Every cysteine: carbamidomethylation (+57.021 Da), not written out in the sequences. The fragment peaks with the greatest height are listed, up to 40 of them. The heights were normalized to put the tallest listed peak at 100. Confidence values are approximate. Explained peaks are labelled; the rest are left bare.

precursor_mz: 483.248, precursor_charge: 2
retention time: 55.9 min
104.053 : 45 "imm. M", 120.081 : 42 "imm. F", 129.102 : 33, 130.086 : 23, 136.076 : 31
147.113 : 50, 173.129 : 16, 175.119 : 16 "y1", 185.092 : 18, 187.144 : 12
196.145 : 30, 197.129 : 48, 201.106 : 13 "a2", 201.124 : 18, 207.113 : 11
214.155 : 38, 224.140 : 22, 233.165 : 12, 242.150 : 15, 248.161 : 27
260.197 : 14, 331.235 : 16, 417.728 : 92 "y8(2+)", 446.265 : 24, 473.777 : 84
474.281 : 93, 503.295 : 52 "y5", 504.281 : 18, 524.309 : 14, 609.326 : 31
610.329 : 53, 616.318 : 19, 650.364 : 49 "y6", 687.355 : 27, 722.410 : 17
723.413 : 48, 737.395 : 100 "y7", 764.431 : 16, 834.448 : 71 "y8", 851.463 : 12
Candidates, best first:
* MPSFGLSAR, 99%
Calculated monoisotopic mass: 964.4800 Da; Intensity explained: 35%; Bond coverage: 5 of 8; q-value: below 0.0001; Precursor neutral mass: 964.481 Da; Order taken from the database: G5-A8

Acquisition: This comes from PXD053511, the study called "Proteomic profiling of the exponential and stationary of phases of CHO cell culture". organism=Cricetulus griseus. Experimental condition: strain: CHO-K1GS (non-antibody producing); material: cell pellet; medium: CD FortiCHO with 4 mM L-glutamine; treatment: cycloheximide before harvest; dose: 100 µg/ml for 5 min; time: 96 h (exponential phase). The protease here was trypsin. MS2 spectra: HCD, acquired on Orbitrap Eclipse.